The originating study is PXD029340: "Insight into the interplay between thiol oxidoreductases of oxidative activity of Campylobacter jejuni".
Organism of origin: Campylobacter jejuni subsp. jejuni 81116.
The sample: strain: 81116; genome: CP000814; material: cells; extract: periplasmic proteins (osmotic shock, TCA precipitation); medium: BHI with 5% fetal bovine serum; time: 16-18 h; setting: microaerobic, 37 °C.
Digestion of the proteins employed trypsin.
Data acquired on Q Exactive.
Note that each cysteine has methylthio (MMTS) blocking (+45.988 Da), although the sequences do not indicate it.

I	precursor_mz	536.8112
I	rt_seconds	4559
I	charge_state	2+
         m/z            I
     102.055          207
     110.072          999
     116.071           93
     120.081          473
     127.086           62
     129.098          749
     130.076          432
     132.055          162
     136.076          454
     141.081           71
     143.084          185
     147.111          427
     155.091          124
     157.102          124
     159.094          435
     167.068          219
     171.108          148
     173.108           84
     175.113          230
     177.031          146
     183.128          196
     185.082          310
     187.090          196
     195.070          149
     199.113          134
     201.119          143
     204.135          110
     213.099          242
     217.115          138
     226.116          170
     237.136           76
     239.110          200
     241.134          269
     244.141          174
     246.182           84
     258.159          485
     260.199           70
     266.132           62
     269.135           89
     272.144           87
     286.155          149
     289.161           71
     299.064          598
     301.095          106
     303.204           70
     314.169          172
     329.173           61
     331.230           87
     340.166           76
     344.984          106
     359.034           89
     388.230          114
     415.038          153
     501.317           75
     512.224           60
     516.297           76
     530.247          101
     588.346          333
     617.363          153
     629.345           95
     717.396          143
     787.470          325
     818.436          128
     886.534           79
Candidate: WVAVGTGAALK - confident, 99%
PTMs: none
Theoretical neutral mass: 1071.6077 Da
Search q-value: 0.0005
Organism: Campylobacter jejuni
Observed mass: 1071.608 Da
Residues the ladder does not order: A3-V4, G5-A8
Assigned peaks: 147.111 y1; 159.094 immonium W; 258.159 a2; 260.199 y2; 286.155 b2; 331.230 y3; 617.363 y7; 787.470 y9; 886.534 y10